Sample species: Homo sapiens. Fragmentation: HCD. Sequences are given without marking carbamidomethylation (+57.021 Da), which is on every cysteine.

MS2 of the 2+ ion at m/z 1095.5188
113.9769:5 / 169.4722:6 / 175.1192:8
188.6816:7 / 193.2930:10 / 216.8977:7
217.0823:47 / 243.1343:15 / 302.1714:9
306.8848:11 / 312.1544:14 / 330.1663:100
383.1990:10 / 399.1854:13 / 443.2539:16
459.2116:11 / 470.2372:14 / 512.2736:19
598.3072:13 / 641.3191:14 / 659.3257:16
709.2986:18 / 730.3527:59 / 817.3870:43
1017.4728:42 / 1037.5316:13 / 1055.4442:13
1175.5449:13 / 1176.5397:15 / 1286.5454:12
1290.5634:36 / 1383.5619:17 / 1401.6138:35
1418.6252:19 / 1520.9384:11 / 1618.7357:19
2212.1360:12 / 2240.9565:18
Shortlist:
1. SEILESLQDGTAESPYSHLGG, high, 99%
Mods: none
Mass error: +4.8 ppm
Intensity explained: 66%
Bond coverage: 13 of 20
Taxon: Homo sapiens
Neutral mass: 2189.023 Da
Residues the ladder does not order: S1-E2, G10-T11, A12-E13, P15-Y16, H18-G21
Peaks accounted for: b2 (217.0823), int. EI (243.1343), a3 (302.1714), b3-H2O (312.1544), b3 (330.1663), y4 (383.1990), b4 (443.2539), y5 (470.2372), b6-H2O (641.3191), b6 (659.3257), y7 (730.3527), y8 (817.3870), y10 (1017.4728), y12 (1175.5449), y12 iso1 (1176.5397), y13 (1290.5634), y14 (1418.6252), y16 (1618.7357)